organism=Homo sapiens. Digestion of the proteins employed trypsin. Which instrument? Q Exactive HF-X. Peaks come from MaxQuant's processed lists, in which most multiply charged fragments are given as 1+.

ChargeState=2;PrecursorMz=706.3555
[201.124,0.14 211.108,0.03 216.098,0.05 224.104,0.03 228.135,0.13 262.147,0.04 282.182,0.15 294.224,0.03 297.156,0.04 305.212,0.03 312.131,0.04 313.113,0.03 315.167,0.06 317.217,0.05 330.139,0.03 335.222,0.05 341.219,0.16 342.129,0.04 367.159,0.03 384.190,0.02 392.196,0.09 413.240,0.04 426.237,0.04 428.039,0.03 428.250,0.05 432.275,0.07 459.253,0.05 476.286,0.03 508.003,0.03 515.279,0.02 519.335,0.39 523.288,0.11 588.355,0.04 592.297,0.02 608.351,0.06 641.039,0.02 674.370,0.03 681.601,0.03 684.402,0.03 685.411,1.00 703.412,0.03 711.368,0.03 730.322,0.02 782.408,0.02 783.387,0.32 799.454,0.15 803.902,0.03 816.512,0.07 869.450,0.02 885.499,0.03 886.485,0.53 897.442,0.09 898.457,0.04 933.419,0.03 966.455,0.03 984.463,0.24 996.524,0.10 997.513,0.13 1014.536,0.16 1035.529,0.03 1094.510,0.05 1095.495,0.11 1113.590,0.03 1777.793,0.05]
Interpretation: LSVQSNPS[Phospho]PQLR[Label:13C(6)] (prob. 0.99)
Modifications: phosphorylation on S8 and a heavy SILAC label on R12
Calculated mass: 1410.6964 Da
Precursor mass error: +0.1 ppm
Explained intensity: 67%
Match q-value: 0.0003
Residues whose order the peaks leave open: L1-S2, V3-Q4, P7-S8, P9-Q10, L11-R12
Peak assignments:
[201.124,0.14[b2] 211.108,0.03[?] 216.098,0.05[int. QS] 224.104,0.03[?] 228.135,0.13[int. VQ] 262.147,0.04[?] 282.182,0.15[b3-18] 294.224,0.03[y2] 297.156,0.04[int. SVQ-18] 305.212,0.03[?] 312.131,0.04[int. QSN-18] 313.113,0.03[?] 315.167,0.06[int. SVQ] 317.217,0.05[?] 330.139,0.03[int. QSN] 335.222,0.05[?] 341.219,0.16[?] 342.129,0.04[?] 367.159,0.03[?] 384.190,0.02[?] 392.196,0.09[y6^2] 413.240,0.04[?] 426.237,0.04[?] 428.039,0.03[?] 428.250,0.05[b4] 432.275,0.07[?] 459.253,0.05[?] 476.286,0.03[?] 508.003,0.03[?] 515.279,0.02[b5] 519.335,0.39[y4] 523.288,0.11[?] 588.355,0.04[y5-98] 592.297,0.02[?] 608.351,0.06[?] 641.039,0.02[?] 674.370,0.03[?] 681.601,0.03[?] 684.402,0.03[?] 685.411,1.00[y6-98] 703.412,0.03[?] 711.368,0.03[?] 730.322,0.02[?] 782.408,0.02[?] 783.387,0.32[y6] 799.454,0.15[y7-98] 803.902,0.03[?] 816.512,0.07[?] 869.450,0.02[?] 885.499,0.03[?] 886.485,0.53[y8-98] 897.442,0.09[?] 898.457,0.04[?] 933.419,0.03[?] 966.455,0.03[y8-18] 984.463,0.24[y8] 996.524,0.10[?] 997.513,0.13[?] 1014.536,0.16[y9-98] 1035.529,0.03[?] 1094.510,0.05[y9-18] 1095.495,0.11[y9-17] 1113.590,0.03[?] 1777.793,0.05[?]]